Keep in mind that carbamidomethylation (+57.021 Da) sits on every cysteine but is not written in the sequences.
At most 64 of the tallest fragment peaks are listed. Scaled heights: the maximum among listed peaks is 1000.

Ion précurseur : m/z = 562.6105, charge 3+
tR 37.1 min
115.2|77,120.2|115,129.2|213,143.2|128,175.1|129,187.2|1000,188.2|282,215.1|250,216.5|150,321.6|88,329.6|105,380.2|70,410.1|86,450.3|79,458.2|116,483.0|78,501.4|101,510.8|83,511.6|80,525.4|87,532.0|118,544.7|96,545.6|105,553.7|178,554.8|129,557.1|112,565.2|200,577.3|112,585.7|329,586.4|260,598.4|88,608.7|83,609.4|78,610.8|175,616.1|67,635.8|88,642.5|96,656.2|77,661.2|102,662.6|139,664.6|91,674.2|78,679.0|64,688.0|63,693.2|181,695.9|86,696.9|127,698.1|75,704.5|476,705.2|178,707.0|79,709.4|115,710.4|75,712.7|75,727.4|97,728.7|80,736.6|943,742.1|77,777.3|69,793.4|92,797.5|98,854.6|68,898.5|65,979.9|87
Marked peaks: y1 +R 175.1, y4 +FAG 450.3, y5 +D 565.2, y10²⁺ 585.7, y11²⁺ +I 642.5, y13²⁺ +ST 736.6, b2 +TL 215.1, a2 187.2, y6 or y12²⁺ 693.2, F immonium 120.2
Candidates, best first: {"TLSTISNEM[Oxidation]KDFAGR": "confident"}
PTMs: oxidation on M9; Formula: C70H116N20O26S; Calculated monoisotopic mass: 1684.8090 Da; Precursor error: +0.4 ppm; Matched intensity: 35%; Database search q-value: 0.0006

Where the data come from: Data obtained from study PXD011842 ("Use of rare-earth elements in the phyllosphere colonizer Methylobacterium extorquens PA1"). Sample species: Methylorubrum extorquens PA1. The sample: strain: PA1; material: bacterial cells; setting: in planta (Arabidopsis thaliana phyllosphere). Digested with trypsin. Spectra were recorded on Orbitrap Fusion using HCD fragmentation. Fragment masses are of low resolution, good to about 0.5 m/z.